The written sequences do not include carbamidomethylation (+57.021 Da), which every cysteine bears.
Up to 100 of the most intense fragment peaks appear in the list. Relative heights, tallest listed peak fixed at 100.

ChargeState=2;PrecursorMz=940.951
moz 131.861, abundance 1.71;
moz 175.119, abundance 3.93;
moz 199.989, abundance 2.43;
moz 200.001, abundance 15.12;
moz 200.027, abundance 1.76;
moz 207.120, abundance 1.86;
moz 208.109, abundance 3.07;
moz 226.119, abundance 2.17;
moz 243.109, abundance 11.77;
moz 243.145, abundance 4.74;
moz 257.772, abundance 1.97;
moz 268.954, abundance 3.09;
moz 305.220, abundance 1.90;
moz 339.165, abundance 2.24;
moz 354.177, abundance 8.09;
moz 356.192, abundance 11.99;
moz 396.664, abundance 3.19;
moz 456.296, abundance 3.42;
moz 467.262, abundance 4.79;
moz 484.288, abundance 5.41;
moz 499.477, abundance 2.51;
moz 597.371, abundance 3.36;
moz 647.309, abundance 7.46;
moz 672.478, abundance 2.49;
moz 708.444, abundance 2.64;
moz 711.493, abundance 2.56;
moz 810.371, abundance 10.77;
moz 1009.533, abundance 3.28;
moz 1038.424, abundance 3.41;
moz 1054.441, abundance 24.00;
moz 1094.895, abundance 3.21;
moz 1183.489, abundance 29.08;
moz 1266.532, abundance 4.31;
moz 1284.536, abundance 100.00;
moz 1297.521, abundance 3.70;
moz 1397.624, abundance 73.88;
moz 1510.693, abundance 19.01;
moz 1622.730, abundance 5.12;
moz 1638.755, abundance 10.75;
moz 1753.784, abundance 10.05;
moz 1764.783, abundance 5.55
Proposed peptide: KNQLLTEDEYSGAQER
Reliability: near certain, 99%
Modifications: none | Calculated monoisotopic mass: 1879.8912 Da | Precursor neutral mass: 1879.887 Da
Ion assignments: y1 at 175.119; b2-NH3 at 226.119; internal NQ at 243.109; b2 at 243.145; b3-NH3 at 354.177; internal NQL at 356.192; a4 at 456.296; b4-NH3 at 467.262; b4 at 484.288; b5 at 597.371; y6 at 647.309; y7 at 810.371; y9 at 1054.441; y10 at 1183.489; y11-H2O at 1266.532; y11 at 1284.536; y12 at 1397.624; y13 at 1510.693; y14 at 1638.755

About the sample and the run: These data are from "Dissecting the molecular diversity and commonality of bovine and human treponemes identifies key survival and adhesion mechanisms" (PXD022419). Experimental condition: organism: Treponema phagedenis; material: cell pellet. Protein cleavage by trypsin. Note that the instrument was Q Exactive.